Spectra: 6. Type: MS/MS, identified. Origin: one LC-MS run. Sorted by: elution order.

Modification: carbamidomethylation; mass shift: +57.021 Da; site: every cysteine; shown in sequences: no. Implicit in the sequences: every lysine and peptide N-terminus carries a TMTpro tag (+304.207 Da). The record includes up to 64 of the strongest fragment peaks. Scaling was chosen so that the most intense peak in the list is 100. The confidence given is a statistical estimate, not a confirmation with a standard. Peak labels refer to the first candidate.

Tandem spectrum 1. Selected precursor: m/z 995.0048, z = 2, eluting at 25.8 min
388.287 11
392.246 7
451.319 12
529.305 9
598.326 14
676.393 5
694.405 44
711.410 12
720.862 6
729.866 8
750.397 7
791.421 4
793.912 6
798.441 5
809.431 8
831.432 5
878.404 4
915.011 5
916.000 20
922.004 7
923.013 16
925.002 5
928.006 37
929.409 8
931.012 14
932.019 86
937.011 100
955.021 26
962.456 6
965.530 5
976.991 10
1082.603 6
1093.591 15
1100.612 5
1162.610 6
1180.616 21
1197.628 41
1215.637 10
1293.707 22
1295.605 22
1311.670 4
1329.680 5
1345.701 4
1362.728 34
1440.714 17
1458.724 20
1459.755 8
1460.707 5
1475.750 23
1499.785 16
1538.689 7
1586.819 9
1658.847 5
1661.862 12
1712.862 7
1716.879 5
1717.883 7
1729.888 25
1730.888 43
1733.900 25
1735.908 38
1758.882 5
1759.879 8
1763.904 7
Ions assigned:
| m/z | ion |
|---|---|
| 694.41 | y3+ |
| 1197.63 | b9-H3PO4+ |
| 1362.73 | y10-H3PO4+ |
| 1295.61 | b9+ |
| 1293.71 | y9+ |
| 1180.62 | y8+ |
| 1440.71 | b11-H3PO4+ |
| 1499.79 | y11-H3PO4+ |
| 1093.59 | y7+ |
| 598.33 | b3-H3PO4+ |
| 451.32 | y1+ |
| 711.41 | b4-H3PO4+ |
| 529.31 | b2+ |
| 809.43 | y4+ |
| 1538.69 | b11+ |
| 392.25 | b1+ |
| 750.40 | y11-H3PO4++ |
| 1082.60 | b8-H3PO4+ |
| 1162.61 | y8-H2O+ |
| 720.86 | b11-H3PO4++ |
| 676.39 | y3-H2O+ |
| 965.53 | y5+ |
| 798.44 | b5-H3PO4+ |
| 1460.71 | y10+ |
| 791.42 | y4-H2O+ |
| 1311.67 | b10-H3PO4+ |
| 878.40 | b5-H2O+ |
Top hit: SHS(ph)LSGARDNEK (prob. 99%)
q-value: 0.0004
Protein match: Transmembrane protein 184B (Tmem184b, Q8BG09)
Location: 386-397
Precursor neutral mass: 1987.995 Da

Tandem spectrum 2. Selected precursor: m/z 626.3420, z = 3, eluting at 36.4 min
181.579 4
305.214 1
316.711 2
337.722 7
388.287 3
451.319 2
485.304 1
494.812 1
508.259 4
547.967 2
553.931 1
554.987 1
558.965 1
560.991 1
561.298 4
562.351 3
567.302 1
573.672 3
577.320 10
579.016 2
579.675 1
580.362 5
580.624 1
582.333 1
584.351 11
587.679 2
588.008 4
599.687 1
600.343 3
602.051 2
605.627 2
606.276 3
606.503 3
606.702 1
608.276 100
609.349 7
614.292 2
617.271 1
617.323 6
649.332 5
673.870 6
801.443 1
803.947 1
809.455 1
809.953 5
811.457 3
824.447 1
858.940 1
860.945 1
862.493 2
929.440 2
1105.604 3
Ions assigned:
| m/z | ion |
|---|---|
| 337.72 | b3++ |
| 580.36 | y2+ |
| 649.33 | b8++ |
| 600.34 | b8-H3PO4++ |
| 562.35 | y2-H2O+ |
| 1105.60 | y7-H3PO4+ |
| 451.32 | y1+ |
| 305.21 | tag ion |
Top hit: GRRES(ph)VLDEK (prob. 90%)
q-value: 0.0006
Protein match: Leucine-rich repeat flightless-interacting protein 2 (Lrrfip2, A0A1L1SVG1)
Location: 27-36
Precursor neutral mass: 1876.004 Da

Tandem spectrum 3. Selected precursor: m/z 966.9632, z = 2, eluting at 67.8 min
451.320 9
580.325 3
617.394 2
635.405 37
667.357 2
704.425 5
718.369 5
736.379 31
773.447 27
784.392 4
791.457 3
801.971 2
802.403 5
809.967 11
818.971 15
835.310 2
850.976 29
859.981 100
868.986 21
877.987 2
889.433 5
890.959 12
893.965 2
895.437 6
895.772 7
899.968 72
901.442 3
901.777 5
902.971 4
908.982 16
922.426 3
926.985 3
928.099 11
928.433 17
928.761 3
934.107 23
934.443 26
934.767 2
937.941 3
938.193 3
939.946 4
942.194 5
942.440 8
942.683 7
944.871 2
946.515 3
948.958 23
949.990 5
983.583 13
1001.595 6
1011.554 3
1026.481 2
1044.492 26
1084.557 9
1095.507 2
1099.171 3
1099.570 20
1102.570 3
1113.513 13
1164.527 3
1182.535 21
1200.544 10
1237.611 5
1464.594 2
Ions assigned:
| m/z | ion |
|---|---|
| 635.41 | y3+ |
| 736.38 | b5-H3PO4+ |
| 1044.49 | b7+ |
| 1099.57 | y7+ |
| 1113.51 | b8-H2O+ |
| 1200.54 | b9-H3PO4+ |
| 451.32 | y1+ |
| 1001.60 | y7-H3PO4+ |
| 889.43 | y5+ |
| 802.40 | y4+ |
| 704.43 | y4-H3PO4+ |
| 784.39 | y4-H2O+ |
| 580.33 | b3+ |
| 791.46 | y5-H3PO4+ |
| 946.52 | b7-H3PO4+ |
| 1026.48 | b7-H2O+ |
| 1464.59 | b11-H2O+ |
| 667.36 | b4+ |
| 617.39 | y3-H2O+ |
Top hit: TSSSS(ph)PLSS(ph)PSK (prob. 98%)
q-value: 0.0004
Protein match: Testis-expressed protein 2 (Tex2, Q6ZPJ0)
Location: 157-168
Precursor neutral mass: 1931.912 Da

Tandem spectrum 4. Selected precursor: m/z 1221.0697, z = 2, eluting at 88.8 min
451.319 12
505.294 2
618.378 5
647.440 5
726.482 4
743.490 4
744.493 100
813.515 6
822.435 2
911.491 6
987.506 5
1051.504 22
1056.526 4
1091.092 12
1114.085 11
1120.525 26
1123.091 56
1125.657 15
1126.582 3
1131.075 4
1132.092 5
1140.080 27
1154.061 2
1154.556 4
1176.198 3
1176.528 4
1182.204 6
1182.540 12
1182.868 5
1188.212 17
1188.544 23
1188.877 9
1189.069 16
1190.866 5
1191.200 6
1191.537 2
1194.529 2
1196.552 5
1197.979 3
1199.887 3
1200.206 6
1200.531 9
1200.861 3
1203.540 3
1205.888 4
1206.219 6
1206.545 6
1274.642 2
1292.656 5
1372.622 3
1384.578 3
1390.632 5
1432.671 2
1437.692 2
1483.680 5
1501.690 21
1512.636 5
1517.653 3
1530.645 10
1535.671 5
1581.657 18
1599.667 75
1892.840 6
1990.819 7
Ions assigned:
| m/z | ion |
|---|---|
| 744.49 | y4+ |
| 1599.67 | b12-H3PO4+ |
| 1120.53 | b8-H3PO4+ |
| 1051.50 | b7+ |
| 1189.07 | precursor-CH4SO++ |
| 1125.66 | y8-H3PO4+ |
| 451.32 | y1+ |
| 1530.65 | b11+ |
| 1990.82 | b15+ |
| 1892.84 | b15-H3PO4+ |
| 813.52 | y5-H3PO4+ |
| 911.49 | y5+ |
| 1512.64 | b11-H2O+ |
| 1390.63 | y9+ |
| 647.44 | y3+ |
| 1292.66 | y9-H3PO4+ |
| 987.51 | b7-CH4SO+ |
| 618.38 | b3+ |
| 726.48 | y4-H2O+ |
| 1384.58 | b10-H2O+ |
| 1372.62 | y9-H2O+ |
| 1126.58 | y7+ |
| 505.29 | b2+ |
| 822.44 | b5+ |
| 1432.67 | b11-H3PO4+ |
Top hit: AELGM(ox)NDS(ph)PSQS(ph)PPVK (prob. 99%)
Precursor neutral mass: 2440.125 Da

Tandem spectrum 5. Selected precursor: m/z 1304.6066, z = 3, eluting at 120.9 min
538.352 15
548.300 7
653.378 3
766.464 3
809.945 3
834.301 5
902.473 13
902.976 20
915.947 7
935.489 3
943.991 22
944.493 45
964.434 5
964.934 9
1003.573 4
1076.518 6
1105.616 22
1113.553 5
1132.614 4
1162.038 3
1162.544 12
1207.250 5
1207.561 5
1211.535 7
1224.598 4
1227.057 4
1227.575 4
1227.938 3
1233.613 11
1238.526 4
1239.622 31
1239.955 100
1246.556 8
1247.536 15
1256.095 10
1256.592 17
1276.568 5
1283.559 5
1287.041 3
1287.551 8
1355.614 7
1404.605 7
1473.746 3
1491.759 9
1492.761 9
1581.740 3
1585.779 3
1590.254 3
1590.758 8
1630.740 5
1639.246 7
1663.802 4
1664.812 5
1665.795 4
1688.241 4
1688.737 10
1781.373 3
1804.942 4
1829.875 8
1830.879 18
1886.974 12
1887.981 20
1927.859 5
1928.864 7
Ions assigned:
| m/z | ion |
|---|---|
| 944.49 | b14-H3PO4++ isotope |
| 1105.62 | y8+ |
| 943.99 | b14-H3PO4++ |
| 1887.98 | b14-H3PO4+ isotope |
| 902.98 | b13++ isotope |
| 538.35 | y2+ |
| 902.47 | b13++ |
| 1886.97 | b14-H3PO4+ |
| 1492.76 | y11+ isotope |
| 1491.76 | y11+ |
| 964.93 | y15++ isotope |
| 1829.88 | y15-H3PO4+ |
| 548.30 | b2+ |
| 1928.86 | y15+ isotope |
| 1927.86 | y15+ |
| 1664.81 | y13+ isotope |
| 964.43 | y15++ |
| 1663.80 | y13+ |
| 1003.57 | b6+ |
| 1132.61 | b7+ |
| 1473.75 | y11-H2O+ |
| 1162.04 | b18-H3PO4++ |
| 653.38 | y3+ |
| 766.46 | y4+ |
Top hit: QDITQLEESIRADT(ph)PS(ph)GDEQEPNGALDSK (prob. 85%) or anything else (prob. 15%)
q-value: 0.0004
Protein match: SRSF protein kinase 1 (Srpk1, O70551)
Location: 435-463
Precursor neutral mass: 3910.798 Da

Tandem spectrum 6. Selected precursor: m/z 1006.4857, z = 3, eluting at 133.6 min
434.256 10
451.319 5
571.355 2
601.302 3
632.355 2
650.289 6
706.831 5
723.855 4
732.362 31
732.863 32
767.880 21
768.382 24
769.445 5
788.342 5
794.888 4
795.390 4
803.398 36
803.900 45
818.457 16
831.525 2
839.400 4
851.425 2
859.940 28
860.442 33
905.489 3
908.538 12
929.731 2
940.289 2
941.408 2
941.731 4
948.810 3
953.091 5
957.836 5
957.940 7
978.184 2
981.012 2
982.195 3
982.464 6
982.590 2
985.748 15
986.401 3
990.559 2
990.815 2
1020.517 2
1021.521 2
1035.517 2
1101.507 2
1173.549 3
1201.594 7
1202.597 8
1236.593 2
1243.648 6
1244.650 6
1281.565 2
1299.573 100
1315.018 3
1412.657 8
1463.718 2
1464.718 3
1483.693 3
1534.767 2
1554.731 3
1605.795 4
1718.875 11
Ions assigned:
| m/z | ion |
|---|---|
| 1299.57 | y11+ |
| 818.46 | b5+ |
| 1718.88 | b14+ |
| 434.26 | b1+ |
| 1412.66 | y12+ |
| 1202.60 | y11-H3PO4+ isotope |
| 1201.59 | y11-H3PO4+ |
| 650.29 | y11++ |
| 706.83 | y12++ |
| 1605.80 | b13+ |
| 839.40 | y7+ |
| 1464.72 | b11+ isotope |
| 1554.73 | y14+ |
| 1483.69 | y13+ |
| 905.49 | b6+ |
| 601.30 | y11-H3PO4++ |
| 632.36 | b3+ |
| 1021.52 | b7+ isotope |
| 1020.52 | b7+ |
| 1281.57 | y11-H2O+ |
| 1236.59 | b9+ |
| 1463.72 | b11+ |
| 571.36 | y5+ |
| 1534.77 | b12+ |
| 1035.52 | y9+ |
Top hit: EPTSVSDSENIAAIPS(ph)PVTS(ph)PVLSR (prob. 85%) or EPTSVSDSENIAAIPS(ph)PVT(ph)SPVLSR (prob. 10%)
The doubt is over which residue is modified.
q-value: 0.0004
Protein match: Phospholipase DDHD1 (Ddhd1, Q80YA3)
Location: 355-379
Precursor neutral mass: 3016.435 Da

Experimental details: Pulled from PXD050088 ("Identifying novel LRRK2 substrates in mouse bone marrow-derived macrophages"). The sample material stems from Mus musculus. Cells lysed in urea buffer, reduced, alkylated, digested with LysC and trypsin, TMTpro 16-plex labelled and pooled. Phosphopeptides enriched by sequential metal oxide affinity chromatography (SMOAC), basic reversed-phase fractionated, analysed on an Orbitrap Eclipse with HCD MS2 or SPS MS3. Conditions of this sample: material: bone marrow-derived macrophages. Digestion was done with trypsin. Spectra were acquired by CID fragmentation; the instrument was Orbitrap Eclipse.